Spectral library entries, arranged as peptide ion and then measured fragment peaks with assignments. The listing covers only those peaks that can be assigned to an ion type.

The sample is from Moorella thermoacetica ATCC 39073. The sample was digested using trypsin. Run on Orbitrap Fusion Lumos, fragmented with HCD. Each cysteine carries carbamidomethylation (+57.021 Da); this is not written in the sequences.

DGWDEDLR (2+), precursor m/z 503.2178
159.092 72 imm. W
175.119 19 y1+
244.110 5 int. GW
288.203 59 y2+
341.124 6 b3-H2O+
403.231 10 y3+
408.679 14 y6-NH3++
532.273 23 y4+
629.286 5 y5-H2O+
647.300 100 y5+
833.378 12 y6+
ID confidence: 99%

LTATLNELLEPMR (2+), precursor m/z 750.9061
173.092 9 int. TA
175.119 21 y1+
187.145 25 a2+
197.129 35 b2-H2O+
199.181 20 int. LL-CO
215.139 23 b2+
227.176 9 int. LL
268.166 25 b3-H2O+
357.177 9 int. LNE
369.213 19 b4-H2O+
386.185 13 y3-NH3+
403.213 62 y3+
532.255 36 y4+
645.340 43 y5+
758.425 47 y6+
887.466 38 y7+
1001.510 100 y8+
1114.594 50 y9+
1215.642 41 y10+
1286.679 46 y11+
1387.716 10 y12+
ID confidence: 99%

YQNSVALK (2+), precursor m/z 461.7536
129.103 6 y1-H2O+
130.087 5 y1-NH3+
136.076 100 imm. Y
147.113 11 y1+
202.084 4 int. NS
243.109 1 int. QN
258.145 3 int. SVA
260.197 11 y2+
275.103 7 b2-NH3+
283.140 3 int. NSV-H2O
292.129 12 b2+
301.151 10 int. NSV
331.234 18 y3+
371.217 5 y7-H2O++
372.188 13 int. NSVA
430.303 4 y4+
453.237 2 parent-NH3++
517.335 8 y5+
614.352 4 y6-NH3+
631.378 40 y6+
741.428 3 y7-H2O+
742.410 28 y7-NH3+
759.437 14 y7+
ID confidence: 99%

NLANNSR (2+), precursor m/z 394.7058
158.092 5 y1-NH3+
175.119 12 y1+
200.139 66 a2+
228.135 11 b2+
299.172 4 b3+
359.170 7 y3-NH3+
376.194 6 y3+
473.212 7 y4-NH3+
490.237 32 y4+
544.250 6 y5-NH3+
561.275 100 y5+
674.358 6 y6+
ID confidence: 99%